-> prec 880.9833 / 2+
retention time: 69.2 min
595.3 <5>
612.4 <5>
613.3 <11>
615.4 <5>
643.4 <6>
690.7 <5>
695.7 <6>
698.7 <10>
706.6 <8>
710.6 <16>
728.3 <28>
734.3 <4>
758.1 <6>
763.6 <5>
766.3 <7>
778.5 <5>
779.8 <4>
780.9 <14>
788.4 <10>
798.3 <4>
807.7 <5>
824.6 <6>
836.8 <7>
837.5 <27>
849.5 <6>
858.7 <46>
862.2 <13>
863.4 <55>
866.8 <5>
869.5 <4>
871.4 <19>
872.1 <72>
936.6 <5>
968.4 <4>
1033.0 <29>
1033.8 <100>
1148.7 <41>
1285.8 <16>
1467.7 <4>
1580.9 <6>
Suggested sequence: LSFQHDPETSVLILR[Label:13C(6)] (confident)
Chemical formula: C73[13C]6H127N21O24 | Precursor error: -2.5 ppm | Matched intensity: 52% | Cleavages seen: 9 of 14 | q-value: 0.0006 | From protein: Neutral alpha-glucosidase AB (Ganab, Q8BHN3) | Residues: 915-929 | Species: Mus musculus | Order not fixed by the main ion series: F3-Q4, P7-E8, S10-I13
Assigned peaks:
1033.8: y9
872.1: precursor-18^2
1148.7: y10
728.3: b6
1285.8: y11
780.9: y13^2
613.3: b5
698.7: y12-18^2
706.6: y6
643.4: y11^2
824.6: y14^2
1580.9: b14
595.3: b5-18
807.7: y7
1467.7: b13

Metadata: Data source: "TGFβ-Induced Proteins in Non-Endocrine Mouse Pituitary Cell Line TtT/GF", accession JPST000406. The sample material stems from Mus musculus. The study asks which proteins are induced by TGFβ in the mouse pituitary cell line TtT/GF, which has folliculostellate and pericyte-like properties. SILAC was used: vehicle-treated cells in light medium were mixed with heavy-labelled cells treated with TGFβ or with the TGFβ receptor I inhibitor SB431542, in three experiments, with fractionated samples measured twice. The sample: strain: TtT/GF; material: cultured cells; silac mix: vehicle (light) and TGFβ (heavy); fraction: fraction 8. The proteins were cleaved with trypsin. The data come from LTQ Orbitrap. Fragment m/z values are accurate only to about 0.5.